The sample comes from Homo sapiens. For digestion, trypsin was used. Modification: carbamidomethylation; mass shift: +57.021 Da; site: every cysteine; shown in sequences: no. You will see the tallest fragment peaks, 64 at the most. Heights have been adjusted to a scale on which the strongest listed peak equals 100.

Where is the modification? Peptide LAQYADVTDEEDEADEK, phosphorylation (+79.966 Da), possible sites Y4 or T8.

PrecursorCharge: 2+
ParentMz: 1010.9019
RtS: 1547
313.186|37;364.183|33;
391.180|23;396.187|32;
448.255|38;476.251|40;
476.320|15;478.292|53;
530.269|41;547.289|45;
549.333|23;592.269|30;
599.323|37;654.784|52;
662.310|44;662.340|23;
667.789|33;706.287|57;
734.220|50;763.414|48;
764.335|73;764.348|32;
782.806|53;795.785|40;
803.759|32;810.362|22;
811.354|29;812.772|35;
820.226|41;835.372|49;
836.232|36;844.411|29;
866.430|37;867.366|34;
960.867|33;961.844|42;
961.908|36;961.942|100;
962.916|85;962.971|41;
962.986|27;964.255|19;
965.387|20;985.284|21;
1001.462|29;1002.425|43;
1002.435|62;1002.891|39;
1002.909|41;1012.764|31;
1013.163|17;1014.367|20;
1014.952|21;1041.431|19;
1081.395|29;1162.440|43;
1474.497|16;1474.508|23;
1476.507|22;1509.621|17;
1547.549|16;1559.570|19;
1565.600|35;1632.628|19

It is T8, and not Y4, that fits b4 at 476.251, b5 at 547.289 and b6 at 662.310. The modification is located at T8, i.e. LAQYADVT[+79.9663]DEEDEADEK.

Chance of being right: 99%
Matched peaks:
- y3, 391.18
- y6, 706.29
- y12, 1474.51
- b3, 313.19
- b4, 476.25
- b5, 547.29
- b6, 662.31
- b13, 1559.57
- y10-H3PO4, 1162.44
- b5-NH3, 530.27
- b8-H3PO4, 844.41
- a4, 448.26
- prec-H3PO4^2, 961.91